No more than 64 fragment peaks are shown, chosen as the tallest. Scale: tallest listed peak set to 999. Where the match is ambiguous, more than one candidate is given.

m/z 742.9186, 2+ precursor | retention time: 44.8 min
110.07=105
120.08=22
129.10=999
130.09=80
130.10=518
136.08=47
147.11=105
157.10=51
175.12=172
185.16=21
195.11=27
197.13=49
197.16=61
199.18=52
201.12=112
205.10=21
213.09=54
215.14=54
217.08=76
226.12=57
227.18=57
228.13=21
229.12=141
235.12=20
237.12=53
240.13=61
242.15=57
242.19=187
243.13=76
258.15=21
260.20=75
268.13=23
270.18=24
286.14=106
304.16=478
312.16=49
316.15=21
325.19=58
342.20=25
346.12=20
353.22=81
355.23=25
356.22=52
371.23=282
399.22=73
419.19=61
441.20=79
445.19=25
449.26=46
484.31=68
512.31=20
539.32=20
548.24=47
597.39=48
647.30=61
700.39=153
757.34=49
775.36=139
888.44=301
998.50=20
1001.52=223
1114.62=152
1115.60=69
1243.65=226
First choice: LKEILLQVEDER
Certainty: almost certain, 99%
Precursor error: -1.3 ppm
Share of listed intensity explained: 40%
Bonds covered: 10 of 11
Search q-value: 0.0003
Protein match: Myosin-11 (MYH11, P35749)
Organism: Homo sapiens
Precursor neutral mass: 1483.823 Da
Order not shown by the fragments: L1-K2
Identified fragments: [(304.16, "y2"), (888.44, "y7"), (371.23, "b3"), (1243.65, "y10"), (1001.52, "y8"), (242.19, "b2"), (175.12, "y1"), (1114.62, "y9"), (775.36, "y6"), (353.22, "b3-H2O"), (484.31, "b4"), (419.19, "y3"), (647.30, "y5"), (356.22, "int EIL"), (757.34, "y6-H2O"), (597.39, "b5"), (548.24, "y4"), (355.23, "int LLQ")]

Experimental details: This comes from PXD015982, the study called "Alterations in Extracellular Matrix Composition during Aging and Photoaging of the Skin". Derived from Homo sapiens. Experimental condition: material: skin, inner arm (sun-protected); extract: cellular fraction (NaCl/CHAPS). Proteolytic enzyme: trypsin. The instrument used was LTQ Orbitrap Velos.